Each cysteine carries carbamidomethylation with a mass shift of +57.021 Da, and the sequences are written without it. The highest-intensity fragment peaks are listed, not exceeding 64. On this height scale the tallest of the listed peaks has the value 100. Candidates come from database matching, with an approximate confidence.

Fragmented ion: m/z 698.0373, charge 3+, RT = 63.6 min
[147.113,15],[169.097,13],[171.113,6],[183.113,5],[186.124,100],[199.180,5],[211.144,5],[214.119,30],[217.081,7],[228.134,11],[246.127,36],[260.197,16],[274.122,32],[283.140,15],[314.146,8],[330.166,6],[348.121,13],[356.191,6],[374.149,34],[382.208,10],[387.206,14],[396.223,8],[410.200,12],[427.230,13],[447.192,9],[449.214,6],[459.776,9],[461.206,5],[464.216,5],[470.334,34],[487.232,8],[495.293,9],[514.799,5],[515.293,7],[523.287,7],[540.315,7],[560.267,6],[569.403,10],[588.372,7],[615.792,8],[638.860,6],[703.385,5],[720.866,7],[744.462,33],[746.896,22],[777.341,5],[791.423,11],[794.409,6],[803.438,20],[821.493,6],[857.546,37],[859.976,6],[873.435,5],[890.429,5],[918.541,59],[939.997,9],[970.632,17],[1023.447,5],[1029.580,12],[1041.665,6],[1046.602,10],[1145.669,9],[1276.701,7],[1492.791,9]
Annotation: 147.11 y1; 186.12 a2; 211.14 PI internal; 214.12 b2; 217.08 SE internal; 228.13 VQ internal; 246.13 CL-CO internal; 260.20 y2; 274.12 CL internal; 330.17 LSE internal; 348.12 SEM internal; 374.15 b3; 387.21 CLL internal; 447.19 SEMV internal; 449.21 PHDV internal; 459.78 y8²⁺; 461.21 LSEM internal; 470.33 y4; 487.23 b4; 514.80 y9-H2O²⁺; 515.29 y9-NH3²⁺; 569.40 y5; 638.86 y11²⁺; 703.39 y12²⁺; 746.90 y13²⁺; 803.44 y14²⁺; 821.49 y7; 859.98 y15²⁺; 918.54 y8; 940.00 y16²⁺; 1029.58 y9-NH3; 1046.60 y9; 1145.67 y10; 1276.70 y11; 1492.79 y13
ID: NVCLLSEMVQPHDVPILK [confident]
Modifications: only the fixed ones; Molecular formula: C92H154N24O27S2; Explained intensity: 67%; Bond coverage: 14 of 17; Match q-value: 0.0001; Protein: Nucleosome assembly protein 1-like 1 (PSYICH_LOCUS3152, A0A9P0G8K8); Position in protein: 159-176; Measured neutral mass: 2091.090 Da; Order not shown by the fragments: N1-V2, H12-D13, P15-I16
Probable co-eluting peptide: LGANAILGVSLAVAK (2+, m/z 698.93): 171.11 b2; 356.19 b4; 427.23 b5; 540.32 b6; 588.37 y6; 744.46 y8; 857.55 y9; 970.63 y10; 1041.67 y11

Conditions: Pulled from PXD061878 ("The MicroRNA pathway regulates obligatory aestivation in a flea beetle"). Sample species: Psylliodes chrysocephalus. Sample conditions: material: whole body, adult females (pool of 4). Proteins were subjected to digestion with trypsin. Measured on Q Exactive (HCD).